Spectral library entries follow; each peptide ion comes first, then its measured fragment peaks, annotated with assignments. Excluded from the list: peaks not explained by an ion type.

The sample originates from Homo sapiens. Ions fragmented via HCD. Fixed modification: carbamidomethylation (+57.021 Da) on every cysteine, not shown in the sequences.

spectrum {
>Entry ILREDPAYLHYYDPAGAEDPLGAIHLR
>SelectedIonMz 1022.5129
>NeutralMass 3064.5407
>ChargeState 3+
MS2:
[876.540,100] y8
[1416.755,88] y14
[1071.579,73] b9
[627.345,53] b5
[604.825,44] b10++
[825.398,36] b13++
[958.499,27] b8
[1248.657,22] y12
[1043.582,21] a9
[686.356,19] b11++
[1649.792,18] b13
[579.218,17] int HYYD
[1208.652,16] b10
[1531.786,16] y15
[1694.846,15] y16
[991.568,14] y9
[795.429,12] b7
[1120.602,11] y10
[479.750,10] b8++
[1857.896,9] y17
[213.086,9] int DP
[541.222,6] int PAGAED
[251.150,6] int LH
[284.122,5] int DPA
[226.118,5] int PAG
[1319.695,5] y13
[666.407,4] y6
[859.521,4] y8-NH3
}
How sure: 90%

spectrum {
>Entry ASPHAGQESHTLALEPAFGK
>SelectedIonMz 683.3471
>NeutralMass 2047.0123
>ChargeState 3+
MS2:
[519.295,100] y5
[630.660,71] y18+++
[235.120,55] int PH
[832.459,55] y8
[677.675,54] parent-NH3+++
[945.523,49] y9
[204.135,47] y2
[828.429,45] y16++
[351.204,44] y3
[110.072,37] imm H
[765.372,29] b15++
[129.102,28] y1-H2O
[896.946,28] y17++
[677.345,27] parent-H2O+++
[1046.596,25] y10
[464.221,17] b5
[592.321,16] y11++
[644.810,16] b13++ isotope
[644.306,14] b13++
[648.336,13] y6
[543.243,13] b11-H2O++
[888.453,12] y17-NH3++
[792.912,12] y15++
[761.423,11] y7
[600.287,11] b12-NH3++
[169.097,10] int PA
[436.231,10] a5
[120.081,10] imm F
[130.086,10] y1-NH3
[552.252,9] b11++
[599.787,9] b12-H2O++
}
How sure: 99%